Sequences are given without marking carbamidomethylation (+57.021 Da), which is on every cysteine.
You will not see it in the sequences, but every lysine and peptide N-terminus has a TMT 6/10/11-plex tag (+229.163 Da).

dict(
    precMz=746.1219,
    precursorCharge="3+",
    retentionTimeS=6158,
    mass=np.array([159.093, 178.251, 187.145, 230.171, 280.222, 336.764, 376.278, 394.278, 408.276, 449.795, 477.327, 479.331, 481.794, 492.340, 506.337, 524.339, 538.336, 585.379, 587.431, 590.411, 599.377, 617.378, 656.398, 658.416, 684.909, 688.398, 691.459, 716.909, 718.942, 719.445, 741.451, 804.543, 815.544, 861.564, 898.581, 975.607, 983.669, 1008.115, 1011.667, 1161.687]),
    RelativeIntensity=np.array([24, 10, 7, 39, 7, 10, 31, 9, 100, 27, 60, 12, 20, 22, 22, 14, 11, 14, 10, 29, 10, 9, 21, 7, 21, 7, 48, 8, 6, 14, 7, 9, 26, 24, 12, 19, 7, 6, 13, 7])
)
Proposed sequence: KIDM[Oxidation]IWNGLTITK
Estimated confidence: very strong, 99%
Formula: C94[13C]12H177N20[15N]3O26S | Calculated mass: 2235.3269 Da | Precursor mass error: +7.6 ppm | Bond coverage: 11 of 12 | Observed mass: 2235.344 Da
Fragment ions:
mz,ion
159.09,immonium W
230.17,tag ion
376.28,y(1)
408.28,b(3)²⁺
477.33,y(2)
481.79,b(4)²⁺
538.34,b(5)²⁺
587.43,b(1)
590.41,y(3)
688.40,b(7)²⁺
691.46,y(4)
716.91,b(8)²⁺
804.54,y(5)
815.54,b(3)
861.56,y(6)
898.58,b(4)-CH4SO
975.61,y(7)
1011.67,b(5)-CH4SO
1161.69,y(8)

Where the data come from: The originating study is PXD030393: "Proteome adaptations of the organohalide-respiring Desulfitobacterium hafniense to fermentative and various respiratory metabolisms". The sample was sourced from Desulfitobacterium hafniense DCB-2. Experimental condition: strain: DCB-2; material: cells; extract: OFF-Gel peptide fraction; fraction: 11. Digestion of the proteins employed trypsin. For these measurements the instrument was Orbitrap Fusion Lumos and fragmentation was done by HCD.